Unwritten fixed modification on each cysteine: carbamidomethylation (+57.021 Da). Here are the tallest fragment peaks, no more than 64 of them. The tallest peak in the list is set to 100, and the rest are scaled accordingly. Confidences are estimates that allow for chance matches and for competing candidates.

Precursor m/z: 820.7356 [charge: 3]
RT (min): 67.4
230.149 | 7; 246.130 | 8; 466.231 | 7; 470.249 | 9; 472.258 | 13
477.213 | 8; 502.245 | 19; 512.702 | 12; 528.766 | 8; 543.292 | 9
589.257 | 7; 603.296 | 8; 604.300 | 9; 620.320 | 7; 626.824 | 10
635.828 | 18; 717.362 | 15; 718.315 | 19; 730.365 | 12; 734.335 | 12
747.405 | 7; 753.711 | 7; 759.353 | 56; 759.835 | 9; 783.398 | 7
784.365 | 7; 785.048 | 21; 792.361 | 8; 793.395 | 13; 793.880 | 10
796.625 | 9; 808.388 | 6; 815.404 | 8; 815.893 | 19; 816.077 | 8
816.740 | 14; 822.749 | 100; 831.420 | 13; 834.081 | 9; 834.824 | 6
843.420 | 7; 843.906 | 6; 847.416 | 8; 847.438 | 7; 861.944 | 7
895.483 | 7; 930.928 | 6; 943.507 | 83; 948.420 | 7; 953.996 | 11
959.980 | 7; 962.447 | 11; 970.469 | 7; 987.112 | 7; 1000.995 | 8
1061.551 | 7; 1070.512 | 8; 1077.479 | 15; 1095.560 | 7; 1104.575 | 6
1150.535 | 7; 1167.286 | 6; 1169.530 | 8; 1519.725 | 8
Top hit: KKDEESLIPETIDDLMTPEEK, highly likely, 90%
PTMs: none
Chemical formula: C105H174N24O41S
Backbone bonds with an ion: 9 of 20
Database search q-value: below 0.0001
Organism: Homo sapiens
Order taken from the database: K1-L7, P9-T11, P18-K21
Peaks accounted for: 502.245 [y4], 603.296 [y5 +T], 734.335 [y6 +M], 847.416 [y7 +L], 962.447 [y8 +D], 1077.479 [y9 +D], 759.353 [y13 2+], 815.893 [y14 2+ +I], 943.507 [b8], 472.258 [b8 2+], 635.828 [b11 2+ +PET], 626.824 [b11-H2O 2+]

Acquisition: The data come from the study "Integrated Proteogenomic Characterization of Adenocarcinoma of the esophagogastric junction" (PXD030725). Taxonomy: Homo sapiens. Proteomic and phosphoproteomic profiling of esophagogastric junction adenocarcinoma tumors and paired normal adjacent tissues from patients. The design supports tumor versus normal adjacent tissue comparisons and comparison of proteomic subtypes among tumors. The sample: material: esophagogastric junction tissue. Cleaved with trypsin. What were the spectra measured on? autoflex.